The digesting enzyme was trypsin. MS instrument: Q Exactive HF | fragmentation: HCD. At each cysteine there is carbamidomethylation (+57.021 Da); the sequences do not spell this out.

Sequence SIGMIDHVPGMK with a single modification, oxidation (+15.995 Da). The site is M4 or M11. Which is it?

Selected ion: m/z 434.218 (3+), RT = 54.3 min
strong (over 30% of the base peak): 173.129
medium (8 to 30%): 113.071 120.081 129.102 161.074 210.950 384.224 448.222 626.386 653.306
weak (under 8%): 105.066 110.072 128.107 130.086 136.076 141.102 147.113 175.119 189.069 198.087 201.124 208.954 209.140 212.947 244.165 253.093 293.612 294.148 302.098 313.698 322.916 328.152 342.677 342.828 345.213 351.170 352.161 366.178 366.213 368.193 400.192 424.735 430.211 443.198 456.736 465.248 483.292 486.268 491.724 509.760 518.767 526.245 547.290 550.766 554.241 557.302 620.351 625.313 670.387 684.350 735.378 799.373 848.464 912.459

Result: site M11, SIGMIDHVPGM[Oxidation]K. Placement on M11 fits y4 at 448.222, y5 at 547.290 and y7 at 799.373; placement on M4 does not.

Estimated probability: 0.99
Peak assignments: 110.072 (imm H); 129.102 (y1-H2O); 130.086 (y1-NH3); 147.113 (y1); 161.074 (int. GM-CO); 173.129 (a2); 189.069 (int. GM); 201.124 (b2); 253.093 (int. DH); 294.148 (y2); 342.677 (y6++); 351.170 (y3); 352.161 (int. DHV); 366.178 (int. IDH); 368.193 (y7-CH4SO++); 384.224 (y4-CH4SO); 400.192 (y7++); 424.735 (y8-CH4SO++); 430.211 (y4-H2O); 448.222 (y4); 456.736 (y8++); 465.248 (int. IDHV); 483.292 (y5-CH4SO); 518.767 (y10-CH4SO++); 547.290 (y5); 550.766 (y10++); 620.351 (y6-CH4SO); 684.350 (y6); 735.378 (y7-CH4SO); 799.373 (y7); 848.464 (y8-CH4SO); 912.459 (y8)